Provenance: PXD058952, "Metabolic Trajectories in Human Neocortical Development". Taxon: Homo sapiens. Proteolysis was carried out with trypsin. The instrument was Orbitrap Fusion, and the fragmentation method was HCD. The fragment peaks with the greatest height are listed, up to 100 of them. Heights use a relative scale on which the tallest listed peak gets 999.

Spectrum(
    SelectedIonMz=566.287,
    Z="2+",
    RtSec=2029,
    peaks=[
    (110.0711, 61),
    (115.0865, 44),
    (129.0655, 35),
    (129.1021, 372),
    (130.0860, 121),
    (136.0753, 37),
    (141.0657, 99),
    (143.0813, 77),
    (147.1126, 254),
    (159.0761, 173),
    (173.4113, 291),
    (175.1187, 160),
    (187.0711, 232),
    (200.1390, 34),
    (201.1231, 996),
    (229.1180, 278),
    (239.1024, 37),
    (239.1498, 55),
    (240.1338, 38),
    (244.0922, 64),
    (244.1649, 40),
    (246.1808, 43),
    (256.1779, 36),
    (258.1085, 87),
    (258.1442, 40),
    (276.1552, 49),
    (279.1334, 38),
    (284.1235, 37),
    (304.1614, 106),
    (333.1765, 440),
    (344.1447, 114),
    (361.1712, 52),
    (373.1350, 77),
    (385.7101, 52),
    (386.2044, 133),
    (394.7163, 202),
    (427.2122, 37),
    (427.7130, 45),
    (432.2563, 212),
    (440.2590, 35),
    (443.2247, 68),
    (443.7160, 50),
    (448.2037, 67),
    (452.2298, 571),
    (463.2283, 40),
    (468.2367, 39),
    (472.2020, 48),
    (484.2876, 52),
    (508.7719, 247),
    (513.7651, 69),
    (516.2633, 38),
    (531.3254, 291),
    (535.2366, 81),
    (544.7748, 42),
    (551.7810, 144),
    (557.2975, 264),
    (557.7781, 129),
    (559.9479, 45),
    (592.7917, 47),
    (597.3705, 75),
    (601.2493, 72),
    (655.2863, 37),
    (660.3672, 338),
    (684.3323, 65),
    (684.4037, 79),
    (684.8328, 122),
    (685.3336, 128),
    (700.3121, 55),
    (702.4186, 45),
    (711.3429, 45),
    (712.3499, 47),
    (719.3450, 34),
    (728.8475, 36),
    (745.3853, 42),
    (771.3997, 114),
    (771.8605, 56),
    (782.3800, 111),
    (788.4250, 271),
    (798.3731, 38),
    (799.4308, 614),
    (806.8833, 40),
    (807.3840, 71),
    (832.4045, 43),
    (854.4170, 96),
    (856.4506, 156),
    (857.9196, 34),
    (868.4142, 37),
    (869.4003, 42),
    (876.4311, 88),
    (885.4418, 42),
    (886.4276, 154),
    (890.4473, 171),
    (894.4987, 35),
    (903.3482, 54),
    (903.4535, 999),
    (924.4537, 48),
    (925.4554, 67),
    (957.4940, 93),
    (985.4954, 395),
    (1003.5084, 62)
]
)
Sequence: DIDQEVKER
Reliability: 0.50
Runners-up: DLDQEVKER (confidence 0.50)
Leucine and isoleucine cannot be told apart here.
Neutral mass: 1130.559 Da
Peak assignments (best match):
y1 175.12
a2 201.12
b2 229.12
KE-H2O internal 240.13
DQ internal 244.09
QE internal 258.11
KE internal 258.14
y2 304.16
b3 344.14
DQE internal 373.14
y6-H2O++ 385.71
y6-NH3++ 386.20
y6++ 394.72
y3 432.26
y7-H2O++ 443.22
y7-NH3++ 443.72
y7++ 452.23
b4 472.20
y8++ 508.77
y4 531.33
b5 601.25
y5 660.37
b6 700.31
y6-NH3 771.40
y6 788.43
y7-H2O 885.44
y7-NH3 886.43
y7 903.45